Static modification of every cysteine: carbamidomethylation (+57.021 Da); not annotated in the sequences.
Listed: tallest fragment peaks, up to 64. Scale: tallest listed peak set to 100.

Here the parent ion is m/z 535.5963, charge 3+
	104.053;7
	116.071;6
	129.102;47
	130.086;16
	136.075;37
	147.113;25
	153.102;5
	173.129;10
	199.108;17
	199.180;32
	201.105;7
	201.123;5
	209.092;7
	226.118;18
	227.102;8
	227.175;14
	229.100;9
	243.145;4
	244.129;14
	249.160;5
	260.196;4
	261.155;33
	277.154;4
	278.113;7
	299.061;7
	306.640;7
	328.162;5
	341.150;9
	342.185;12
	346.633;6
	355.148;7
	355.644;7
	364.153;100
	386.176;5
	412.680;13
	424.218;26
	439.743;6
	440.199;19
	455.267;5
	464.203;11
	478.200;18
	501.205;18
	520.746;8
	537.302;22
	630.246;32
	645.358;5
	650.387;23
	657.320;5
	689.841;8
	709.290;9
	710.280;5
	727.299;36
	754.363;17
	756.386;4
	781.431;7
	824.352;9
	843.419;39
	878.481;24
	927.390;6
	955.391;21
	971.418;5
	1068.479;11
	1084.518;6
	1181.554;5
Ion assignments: 147.113 is y(1), 261.155 is y(2), 424.218 is y(3), 537.302 is y(4), 650.387 is y(5), 781.431 is y(6), 878.481 is y(7), 439.743 is y(7)^2+, 689.841 is y(11)^2+, 754.363 is y(12)^2+, 227.102 is b(2), 306.640 is b(5)^2+, 727.299 is b(6), 364.153 is b(6)^2+, 824.352 is b(7), 412.680 is b(7)^2+, 955.391 is b(8), 478.200 is b(8)^2+, 1068.479 is b(9), 1181.554 is b(10), 129.102 is y(1)-H2O, 130.086 is y(1)-NH3, 243.145 is y(2)-H2O, 244.129 is y(2)-NH3, 209.092 is b(2)-H2O, 709.290 is b(6)-H2O, 355.148 is b(6)-H2O^2+, 199.108 is a(2), 199.180 is internal LL-CO, 201.105 is internal PM-CO, 227.175 is internal LL, 229.100 is internal PM, 249.160 is internal LY-CO, 277.154 is internal LY, 278.113 is internal YN, 342.185 is internal PML, 386.176 is internal DRN, 455.267 is internal PMLL, 501.205 is internal DRND, 104.053 is imm(M), 136.075 is imm(Y)
Best candidate: PEDRNDPMLLYNK
ID confidence: high
Other contenders: none
Mods: none; Monoisotopic mass: 1603.7664 Da; Share of listed intensity explained: 75%; Cleavages seen: 10 of 12; Protein: Neprilysin (MME, P08473); Position in protein: 290-302; Species: Homo sapiens; Stretches of unproven order: D3-N5

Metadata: Species sampled: Homo sapiens. The sample: method: Q Exactive, LC-MS/MS. Proteolytic enzyme: trypsin. Note that fragmentation was by HCD.